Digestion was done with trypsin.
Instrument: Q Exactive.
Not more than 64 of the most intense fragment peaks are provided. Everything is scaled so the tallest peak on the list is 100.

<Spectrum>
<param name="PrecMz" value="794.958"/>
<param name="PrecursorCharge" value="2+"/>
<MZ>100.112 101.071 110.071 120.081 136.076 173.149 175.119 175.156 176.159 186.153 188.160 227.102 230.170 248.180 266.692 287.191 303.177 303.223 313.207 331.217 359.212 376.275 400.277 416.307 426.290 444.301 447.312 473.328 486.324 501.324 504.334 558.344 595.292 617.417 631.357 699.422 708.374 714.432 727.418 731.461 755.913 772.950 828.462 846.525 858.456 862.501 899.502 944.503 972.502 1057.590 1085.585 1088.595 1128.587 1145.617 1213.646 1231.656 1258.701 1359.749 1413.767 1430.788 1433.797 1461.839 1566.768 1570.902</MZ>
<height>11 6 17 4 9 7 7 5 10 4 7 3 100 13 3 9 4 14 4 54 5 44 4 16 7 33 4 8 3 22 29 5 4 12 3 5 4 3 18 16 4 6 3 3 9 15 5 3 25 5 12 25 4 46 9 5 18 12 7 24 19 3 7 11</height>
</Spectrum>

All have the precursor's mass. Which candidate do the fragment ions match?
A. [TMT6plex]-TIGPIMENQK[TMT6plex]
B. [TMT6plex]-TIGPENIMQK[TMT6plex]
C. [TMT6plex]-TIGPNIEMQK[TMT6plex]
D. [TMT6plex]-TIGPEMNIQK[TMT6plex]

Which one? D, [TMT6plex]-TIGPEMNIQK[TMT6plex].

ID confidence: secure, 99%
Interpreted peaks:
101.071: Imm-Q
227.102: int(PE)
230.170: intact tag
303.223: a1
331.217: b1
376.275: y1
416.307: a2
426.290: b2-H2O
444.301: b2
473.328: a3
486.324: y2-H2O
501.324: b3
504.334: y2
617.417: y3
699.422: a5
714.432: y4-NH3
727.418: b5
731.461: y4
858.456: b6
862.501: y5
944.503: a7
972.502: b7
1057.590: a8
1085.585: b8
1088.595: y7
1128.587: y8-NH3
1145.617: y8
1213.646: b9
1258.701: y9